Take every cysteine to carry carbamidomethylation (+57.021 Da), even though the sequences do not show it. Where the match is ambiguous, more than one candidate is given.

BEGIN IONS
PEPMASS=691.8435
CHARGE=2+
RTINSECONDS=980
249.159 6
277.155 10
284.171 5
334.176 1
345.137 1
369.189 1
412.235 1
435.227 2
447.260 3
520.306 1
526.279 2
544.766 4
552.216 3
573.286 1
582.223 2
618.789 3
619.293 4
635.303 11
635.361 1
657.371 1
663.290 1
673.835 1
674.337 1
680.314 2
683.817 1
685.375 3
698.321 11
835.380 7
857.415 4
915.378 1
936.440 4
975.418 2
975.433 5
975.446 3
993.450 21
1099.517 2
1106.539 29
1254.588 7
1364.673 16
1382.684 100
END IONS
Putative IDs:
1) IYLGTHGDNGAHK [secure, 99%]
PTMs: none | Molecular formula: C60H91N19O19 | Mass error: -1.0 ppm | Share of listed intensity explained: 82% | From protein: NADH-quinone oxidoreductase (nuoG, A0A0H3C8S6) | Protein's organism: Caulobacter vibrioides
Fragment annotation: parent 1382.684 | y11 1106.539 | y10 993.450 | y7 698.321 | y12 2+ 635.303 | b2 277.155 | y8 835.380 | a2 249.159 | y2 284.171 | y10-H2O 975.433 | y11-H2O 2+ 544.766 | b12 2+ M+1 619.293 | b8 857.415 | b12 2+ 618.789 | b4 447.260 | int. YLGT 435.227 | y5 526.279 | b11 1099.517 | y7-H2O 680.314 | y4 412.235 | int. YLG 334.176

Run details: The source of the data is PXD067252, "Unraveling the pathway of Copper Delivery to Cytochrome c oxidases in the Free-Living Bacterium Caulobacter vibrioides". Sample organism: Caulobacter vibrioides NA1000. Peptides were generated by digestion with trypsin. Mass spectrometer used: timsTOF Pro.